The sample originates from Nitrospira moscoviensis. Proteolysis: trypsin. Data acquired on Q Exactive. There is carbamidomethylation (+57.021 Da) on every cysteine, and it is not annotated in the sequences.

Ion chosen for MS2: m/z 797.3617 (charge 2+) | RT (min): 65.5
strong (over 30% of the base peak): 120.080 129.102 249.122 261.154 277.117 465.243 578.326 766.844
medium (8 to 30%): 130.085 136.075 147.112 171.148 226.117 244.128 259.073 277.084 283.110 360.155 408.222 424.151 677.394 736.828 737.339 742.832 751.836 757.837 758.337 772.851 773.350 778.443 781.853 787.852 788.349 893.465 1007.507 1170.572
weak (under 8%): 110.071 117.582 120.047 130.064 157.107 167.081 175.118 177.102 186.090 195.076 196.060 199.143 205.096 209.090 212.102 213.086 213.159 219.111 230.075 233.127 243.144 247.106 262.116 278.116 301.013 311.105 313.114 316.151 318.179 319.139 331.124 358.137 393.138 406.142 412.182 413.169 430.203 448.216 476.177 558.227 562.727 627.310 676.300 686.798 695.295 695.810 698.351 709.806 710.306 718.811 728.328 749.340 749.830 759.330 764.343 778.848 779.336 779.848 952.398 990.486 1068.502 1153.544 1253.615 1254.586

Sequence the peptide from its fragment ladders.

Since the precursor at m/z 797.3617 has charge 2+, its neutral mass is 1592.709 Da.

From a start of water plus a proton (19.018), the y ions read from the C-terminal end:
y1 147.112: +128.094 = K
y2 261.154: +114.042 = N
y3 408.222: +147.068 = F
y4 465.243: +57.021 = G
y5 578.326: +113.083 = L/I
y6 677.394: +99.068 = V
y7 778.443: +101.049 = T
y8 893.465: +115.022 = D
y9 1007.507: +114.042 = N
y10 1170.572: +163.065 = Y
How far from the last y ion to MH+? 423.14 = a gap that this step does not resolve

b ladder, starting at 1.007 for a proton, read from the N-terminus:
b2 277.117: +276.110 = tentatively E + F, order unknown
b3 424.151: +147.034 = M(+15.99)

These singly charged ions give only part of the sequence: [276.110]M[Oxidation]YNDTVLGFNK. Each L may be isoleucine.

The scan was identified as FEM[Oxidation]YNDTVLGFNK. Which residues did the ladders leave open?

276.110 Da is FE, whose residues add up to 276.111.
Its calculated mass is 1592.718 Da, and the precursor gives 1592.709.

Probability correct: 99%
Labelled peaks:
120.080: immonium F
129.102: y1-H2O
130.085: y1-NH3
136.075: immonium Y
147.112: y1
177.102: internal GF-CO
205.096: internal GF
213.159: internal VL
230.075: internal ND
243.144: y2-H2O
244.128: y2-NH3
249.122: a2
259.073: internal EM[Oxidation]-H2O
261.154: y2
262.116: internal FN
277.084: internal EM[Oxidation]
277.117: b2
283.110: internal M[Oxidation]Y-CO
311.105: internal M[Oxidation]Y
313.114: internal NDT-H2O
316.151: internal DTV
318.179: internal LGF
319.139: internal GFN
331.124: internal NDT
360.155: b3-CH4SO
393.138: internal YND
406.142: b3-H2O
408.222: y3
424.151: b3
448.216: y4-NH3
465.243: y4
578.326: y5
677.394: y6
778.443: y7
788.349: prec-H2O²⁺
893.465: y8
952.398: b8-CH4SO
990.486: y9-NH3
1007.507: y9
1153.544: y10-NH3
1170.572: y10
1253.615: y11-CH4SO